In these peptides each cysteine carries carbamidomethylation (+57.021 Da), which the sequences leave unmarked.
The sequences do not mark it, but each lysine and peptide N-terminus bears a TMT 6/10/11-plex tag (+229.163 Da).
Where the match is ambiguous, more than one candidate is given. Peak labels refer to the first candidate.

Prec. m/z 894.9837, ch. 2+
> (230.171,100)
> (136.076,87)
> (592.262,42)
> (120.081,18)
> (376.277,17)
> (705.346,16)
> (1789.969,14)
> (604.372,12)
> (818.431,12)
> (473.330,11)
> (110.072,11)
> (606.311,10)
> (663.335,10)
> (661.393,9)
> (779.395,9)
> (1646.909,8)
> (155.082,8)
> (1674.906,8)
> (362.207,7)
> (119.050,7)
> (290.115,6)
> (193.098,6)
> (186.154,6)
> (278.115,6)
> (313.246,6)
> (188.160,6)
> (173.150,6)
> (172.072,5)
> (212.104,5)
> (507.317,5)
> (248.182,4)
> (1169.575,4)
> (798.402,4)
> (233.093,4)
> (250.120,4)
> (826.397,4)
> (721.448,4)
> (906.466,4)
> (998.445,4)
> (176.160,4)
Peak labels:
y2 +KP	473.330
y4 +TF	721.448
b3 +CSD	592.262
b4 +I	705.346
b5 +I	818.431
b8 +SYT	1169.575
a1	362.207
Imm-F	120.081
Imm-Y	136.076
cleaved tag	230.171
Putative peptide: CSDIISYTFKP
Est. probability: 0.99
Modified residues: only the fixed ones | Elemental formula: C76[13C]8H131N15[15N]2O23S | Precursor mass error: -0.3 ppm | Bonds covered: 6 of 10 | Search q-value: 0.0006 | Taxon: Homo sapiens | Residues the ladder does not order: C1-D3, S6-Y7, K10-P11

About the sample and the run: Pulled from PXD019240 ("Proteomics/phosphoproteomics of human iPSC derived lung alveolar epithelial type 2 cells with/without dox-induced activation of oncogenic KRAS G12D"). The biological source of the sample is Homo sapiens. Sample conditions: strain: iPSC line with NKX2-1 GFP and SFTPC tdTomato reporters; material: iPSC-derived alveolar epithelial type 2 cells; genotype: doxycycline-inducible KRAS G12D in AAVS1; extract: whole proteome; tmt mix: doxycycline vs vehicle. The proteins had been digested by trypsin. Tandem mass spectra were obtained on Q Exactive HF-X. Charge deconvolution was applied to those fragments whose charge was readable.